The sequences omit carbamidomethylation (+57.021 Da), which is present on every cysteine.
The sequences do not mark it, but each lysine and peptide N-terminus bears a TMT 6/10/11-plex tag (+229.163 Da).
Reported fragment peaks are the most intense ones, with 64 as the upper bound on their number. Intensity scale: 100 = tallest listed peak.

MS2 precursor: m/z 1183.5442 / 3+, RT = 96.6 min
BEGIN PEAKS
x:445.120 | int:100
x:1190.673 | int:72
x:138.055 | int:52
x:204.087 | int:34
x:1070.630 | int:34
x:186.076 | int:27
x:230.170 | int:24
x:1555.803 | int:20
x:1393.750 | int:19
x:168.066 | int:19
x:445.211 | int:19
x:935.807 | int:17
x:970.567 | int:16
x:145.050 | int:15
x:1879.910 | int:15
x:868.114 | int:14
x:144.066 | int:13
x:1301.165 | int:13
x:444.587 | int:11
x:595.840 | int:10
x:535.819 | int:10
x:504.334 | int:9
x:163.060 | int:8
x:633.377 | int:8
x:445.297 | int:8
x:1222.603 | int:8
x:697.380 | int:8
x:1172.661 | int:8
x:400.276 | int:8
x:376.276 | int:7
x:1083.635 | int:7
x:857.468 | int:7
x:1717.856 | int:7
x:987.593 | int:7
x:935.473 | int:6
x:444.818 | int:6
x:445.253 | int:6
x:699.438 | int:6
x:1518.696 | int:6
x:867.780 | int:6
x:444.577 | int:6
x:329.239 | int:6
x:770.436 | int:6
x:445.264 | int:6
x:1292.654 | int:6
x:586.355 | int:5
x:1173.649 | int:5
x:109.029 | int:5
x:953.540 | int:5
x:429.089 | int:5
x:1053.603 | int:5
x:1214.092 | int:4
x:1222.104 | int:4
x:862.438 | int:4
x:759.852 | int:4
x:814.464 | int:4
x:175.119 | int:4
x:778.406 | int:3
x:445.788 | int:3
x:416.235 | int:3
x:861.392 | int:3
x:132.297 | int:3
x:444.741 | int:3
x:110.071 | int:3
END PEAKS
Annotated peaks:
376.276: y1
504.334: y2
633.377: y3
770.436: y4
857.468: y5
1083.635: y7
416.235: b2
1518.696: b12
759.852: b12²⁺
138.055: HexNAc fragment
144.066: HexNAc fragment
168.066: HexNAc-2H2O
186.076: HexNAc-H2O
204.087: HexNAc
867.780: Y0³⁺
935.473: Y1³⁺
1301.165: Y0²⁺
110.071: imm(H)
230.170: tag ion
868.114: Y0³⁺ M+1
935.807: Y1³⁺ M+1
Possible identities: {"GESGQSTNREQDLLSHEQK and O-linked sugar of composition HexNAc1Hex1NeuAc2 (+947.323 Da), position not fixed by the fragments": 0.90}
Neutral mass: 3547.611 Da

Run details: The sample originates from Homo sapiens. The sample: material: seminal plasma. Digestion was done with trypsin. Instrument: LTQ Orbitrap Velos; fragmentation: HCD.